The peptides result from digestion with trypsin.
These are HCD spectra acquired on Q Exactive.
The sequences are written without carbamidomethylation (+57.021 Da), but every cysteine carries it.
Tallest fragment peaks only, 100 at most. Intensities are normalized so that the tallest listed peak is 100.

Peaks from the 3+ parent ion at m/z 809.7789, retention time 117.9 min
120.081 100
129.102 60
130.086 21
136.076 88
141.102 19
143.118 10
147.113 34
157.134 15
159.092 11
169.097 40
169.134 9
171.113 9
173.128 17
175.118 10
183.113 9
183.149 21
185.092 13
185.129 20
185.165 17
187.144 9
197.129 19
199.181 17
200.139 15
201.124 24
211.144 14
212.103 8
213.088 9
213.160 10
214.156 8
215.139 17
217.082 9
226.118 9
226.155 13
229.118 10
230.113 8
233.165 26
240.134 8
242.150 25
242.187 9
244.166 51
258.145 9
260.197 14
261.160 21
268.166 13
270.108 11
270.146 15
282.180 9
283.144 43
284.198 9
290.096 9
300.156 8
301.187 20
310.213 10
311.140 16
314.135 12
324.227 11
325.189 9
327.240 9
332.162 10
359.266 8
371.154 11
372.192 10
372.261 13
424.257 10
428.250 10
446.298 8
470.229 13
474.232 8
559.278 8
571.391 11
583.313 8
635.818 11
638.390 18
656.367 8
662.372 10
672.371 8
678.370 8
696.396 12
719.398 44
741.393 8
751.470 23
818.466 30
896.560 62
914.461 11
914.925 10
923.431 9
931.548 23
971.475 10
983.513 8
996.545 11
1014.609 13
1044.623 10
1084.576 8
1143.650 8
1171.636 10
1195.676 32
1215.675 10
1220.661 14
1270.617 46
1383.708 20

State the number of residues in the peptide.
Its length is 23 residues.

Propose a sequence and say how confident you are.
1. ASEEIIRDGIADIILVGSESVIK	strong

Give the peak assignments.
147.113  y1
260.197  y2
359.266  y3
446.298  y4
662.372  y6
719.398  y7
818.466  y8
931.548  y9
1044.623  y10
914.461  b8
971.475  b9
1084.576  b10
1270.617  b12
635.818  b12++
1383.708  b13
129.102  y1-H2O
130.086  y1-NH3
242.187  y2-H2O
215.139  y4-NH3++
270.108  b3-H2O

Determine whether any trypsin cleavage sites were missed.
Count: 1. Location: after R7.